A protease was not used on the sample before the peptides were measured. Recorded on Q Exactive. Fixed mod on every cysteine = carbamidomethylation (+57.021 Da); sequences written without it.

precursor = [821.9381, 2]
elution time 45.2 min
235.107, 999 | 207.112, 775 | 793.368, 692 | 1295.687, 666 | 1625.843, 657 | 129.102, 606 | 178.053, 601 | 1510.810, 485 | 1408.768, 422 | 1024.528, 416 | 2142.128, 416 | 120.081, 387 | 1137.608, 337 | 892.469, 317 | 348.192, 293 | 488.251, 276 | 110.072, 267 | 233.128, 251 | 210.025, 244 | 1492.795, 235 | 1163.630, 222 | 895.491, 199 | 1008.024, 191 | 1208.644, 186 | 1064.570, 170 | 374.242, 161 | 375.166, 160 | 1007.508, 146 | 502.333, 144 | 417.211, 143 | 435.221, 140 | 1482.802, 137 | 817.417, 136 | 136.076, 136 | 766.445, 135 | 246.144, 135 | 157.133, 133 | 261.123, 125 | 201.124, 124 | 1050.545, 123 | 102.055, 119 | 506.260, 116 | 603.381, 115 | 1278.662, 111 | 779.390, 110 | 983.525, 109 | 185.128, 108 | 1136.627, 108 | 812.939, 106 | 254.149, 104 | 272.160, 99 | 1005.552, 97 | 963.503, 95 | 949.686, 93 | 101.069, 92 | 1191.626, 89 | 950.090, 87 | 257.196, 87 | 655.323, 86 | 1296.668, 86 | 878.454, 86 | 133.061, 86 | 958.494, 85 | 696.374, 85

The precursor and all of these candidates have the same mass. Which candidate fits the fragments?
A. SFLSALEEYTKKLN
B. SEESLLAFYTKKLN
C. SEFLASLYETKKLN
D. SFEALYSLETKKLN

Which one? A, SFLSALEEYTKKLN. Series b and y, matched ions: 17 for A, 7 for B, 7 for C and 8 for D.

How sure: 0.99
Matched peaks: 102.055: Imm-E, 120.081: Imm-F, 133.061: y1, 136.076: Imm-Y, 157.133: int AL-CO, 185.128: int AL, 201.124: int LS, 207.112: a2, 235.107: b2, 246.144: y2, 254.149: int LSA-H2O, 257.196: int KK, 272.160: int LSA, 348.192: b3, 374.242: y3, 417.211: b4-H2O, 435.221: b4, 488.251: b5-H2O, 502.333: y4, 506.260: b5, 603.381: y5, 696.374: y12-NH3^2, 766.445: y6, 878.454: y7-NH3, 895.491: y7, 1007.508: y8-NH3, 1024.528: y8, 1137.608: y9, 1191.626: y10-NH3, 1208.644: y10, 1278.662: y11-NH3, 1295.687: y11, 1408.768: y12, 1492.795: b13-H2O, 1510.810: b13